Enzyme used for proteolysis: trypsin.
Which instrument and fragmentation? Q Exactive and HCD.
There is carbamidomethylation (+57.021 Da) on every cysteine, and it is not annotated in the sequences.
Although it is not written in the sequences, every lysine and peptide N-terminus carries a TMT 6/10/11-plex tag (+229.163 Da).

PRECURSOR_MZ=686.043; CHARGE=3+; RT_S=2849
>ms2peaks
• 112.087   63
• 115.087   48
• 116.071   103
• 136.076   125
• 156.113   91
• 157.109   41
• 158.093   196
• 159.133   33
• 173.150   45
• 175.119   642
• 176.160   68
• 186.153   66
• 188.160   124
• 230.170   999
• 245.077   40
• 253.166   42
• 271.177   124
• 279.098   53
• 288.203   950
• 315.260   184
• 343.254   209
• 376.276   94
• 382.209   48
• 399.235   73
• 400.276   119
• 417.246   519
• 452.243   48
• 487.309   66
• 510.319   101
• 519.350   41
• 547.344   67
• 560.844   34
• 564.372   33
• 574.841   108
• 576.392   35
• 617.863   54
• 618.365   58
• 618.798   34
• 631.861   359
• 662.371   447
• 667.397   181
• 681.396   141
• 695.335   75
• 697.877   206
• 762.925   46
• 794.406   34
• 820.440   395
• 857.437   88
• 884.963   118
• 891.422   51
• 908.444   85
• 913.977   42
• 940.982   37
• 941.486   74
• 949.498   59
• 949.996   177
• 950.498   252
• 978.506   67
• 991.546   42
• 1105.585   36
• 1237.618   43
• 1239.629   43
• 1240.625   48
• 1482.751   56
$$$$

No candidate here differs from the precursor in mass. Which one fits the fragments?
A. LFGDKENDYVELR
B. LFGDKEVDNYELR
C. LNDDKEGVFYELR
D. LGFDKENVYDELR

D fits best. Matched fragment ions of the b and y series: 16 for A, 14 for B, 8 for C and 19 for D.

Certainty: secure, 99%
Explained peaks: 112.087 imm R-NH3; 136.076 imm Y; 157.109 y1-H2O; 158.093 y1-NH3; 175.119 y1; 230.170 whole tag; 245.077 internal DE; 271.177 y2-NH3; 279.098 internal YD; 288.203 y2; 315.260 a1; 343.254 b1; 399.235 y3-H2O; 400.276 b2; 417.246 y3; 487.309 internal KE; 510.319 b5^2; 519.350 a3; 547.344 b3; 574.841 b6^2; 631.861 b7^2; 662.371 b4; 681.396 b8^2; 695.335 y5; 697.877 y9^2; 762.925 b9^2; 794.406 y6; 820.440 b10^2; 857.437 y12^2; 884.963 b11^2; 891.422 y7-NH3; 908.444 y7